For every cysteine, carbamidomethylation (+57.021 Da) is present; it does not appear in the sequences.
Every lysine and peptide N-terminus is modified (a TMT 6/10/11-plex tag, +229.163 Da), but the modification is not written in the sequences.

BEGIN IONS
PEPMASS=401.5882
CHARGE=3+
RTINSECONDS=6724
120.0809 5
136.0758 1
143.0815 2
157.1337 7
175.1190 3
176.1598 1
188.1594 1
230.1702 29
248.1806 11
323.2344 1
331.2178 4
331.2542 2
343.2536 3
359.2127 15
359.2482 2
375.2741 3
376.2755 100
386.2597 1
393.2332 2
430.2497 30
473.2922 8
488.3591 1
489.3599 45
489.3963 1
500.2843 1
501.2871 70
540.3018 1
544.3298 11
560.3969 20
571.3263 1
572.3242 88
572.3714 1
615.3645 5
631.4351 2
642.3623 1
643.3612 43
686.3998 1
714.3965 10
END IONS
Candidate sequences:
- EAAAAALK (prob. 0.99)
Chemical formula: C48[13C]8H97N11[15N]2O15
Intensity explained: 90%
Bonds covered: 7 of 7
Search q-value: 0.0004
Species: Homo sapiens
Residues the ladder does not order: none
Peak identities: 143.0815 (int(AA)) | 230.1702 (tag ion) | 331.2178 (a1) | 359.2127 (b1) | 359.2482 (y1-NH3) | 376.2755 (y1) | 430.2497 (b2) | 473.2922 (a3) | 489.3599 (y2) | 501.2871 (b3) | 544.3298 (a4) | 560.3969 (y3) | 572.3242 (b4) | 615.3645 (a5) | 631.4351 (y4) | 643.3612 (b5) | 686.3998 (a6) | 714.3965 (b6)

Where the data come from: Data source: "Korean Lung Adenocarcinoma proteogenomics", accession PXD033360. The biological source of the sample is Homo sapiens. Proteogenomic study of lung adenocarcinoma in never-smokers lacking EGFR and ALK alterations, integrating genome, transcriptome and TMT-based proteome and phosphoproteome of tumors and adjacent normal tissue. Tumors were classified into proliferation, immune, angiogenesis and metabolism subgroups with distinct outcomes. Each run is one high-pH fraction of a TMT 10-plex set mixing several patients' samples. The sample: material: lung tissue; clinical group: never-smoker lung adenocarcinoma without EGFR or ALK alteration; extract: tryptic peptides, high-pH reversed-phase fraction, global proteome; fraction: 18. Digestion of the proteins employed trypsin. Fragmentation by HCD; spectra measured on Q Exactive.